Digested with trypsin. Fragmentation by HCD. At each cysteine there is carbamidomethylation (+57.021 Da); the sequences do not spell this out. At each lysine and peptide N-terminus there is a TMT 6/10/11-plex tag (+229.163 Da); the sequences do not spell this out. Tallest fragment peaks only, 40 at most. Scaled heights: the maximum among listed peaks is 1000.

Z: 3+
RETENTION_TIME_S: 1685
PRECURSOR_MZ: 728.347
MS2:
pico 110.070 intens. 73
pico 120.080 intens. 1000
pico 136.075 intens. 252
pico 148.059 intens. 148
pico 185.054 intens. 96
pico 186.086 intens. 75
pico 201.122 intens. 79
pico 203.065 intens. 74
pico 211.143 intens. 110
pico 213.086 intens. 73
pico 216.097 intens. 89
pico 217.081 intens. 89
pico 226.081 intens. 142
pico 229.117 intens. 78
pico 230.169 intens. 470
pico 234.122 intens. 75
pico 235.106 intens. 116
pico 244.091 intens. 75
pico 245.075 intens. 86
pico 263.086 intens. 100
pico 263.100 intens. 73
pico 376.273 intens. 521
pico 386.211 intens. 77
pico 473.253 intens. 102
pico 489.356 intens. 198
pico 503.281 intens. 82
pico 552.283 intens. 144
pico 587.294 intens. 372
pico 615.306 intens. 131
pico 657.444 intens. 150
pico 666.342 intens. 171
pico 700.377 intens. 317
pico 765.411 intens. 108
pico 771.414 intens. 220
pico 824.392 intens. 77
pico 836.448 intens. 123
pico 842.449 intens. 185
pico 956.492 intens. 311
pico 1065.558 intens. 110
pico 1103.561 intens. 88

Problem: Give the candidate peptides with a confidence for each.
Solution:
1. NENLAANFLLSQNFDDE - 0.99

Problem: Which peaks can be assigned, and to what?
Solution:
148.059 → y1
263.086 → y2
473.253 → b2
587.294 → b3
700.377 → b4
771.414 → b5
842.449 → b6
956.492 → b7
1103.561 → b8
245.075 → y2-H2O
186.086 → internal AN
201.122 → internal LS
216.097 → internal SQ
226.081 → internal EN-H2O
235.106 → internal FD-CO
244.091 → internal EN
263.100 → internal FD
120.080 → F immonium
230.169 → tag ion

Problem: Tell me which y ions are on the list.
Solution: y1 and y2.

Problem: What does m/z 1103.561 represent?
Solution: The peak at m/z 1103.561 comes from b8, that is, the first 8 residues (NENLAANF), charge 1+.

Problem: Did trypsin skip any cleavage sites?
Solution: None were missed.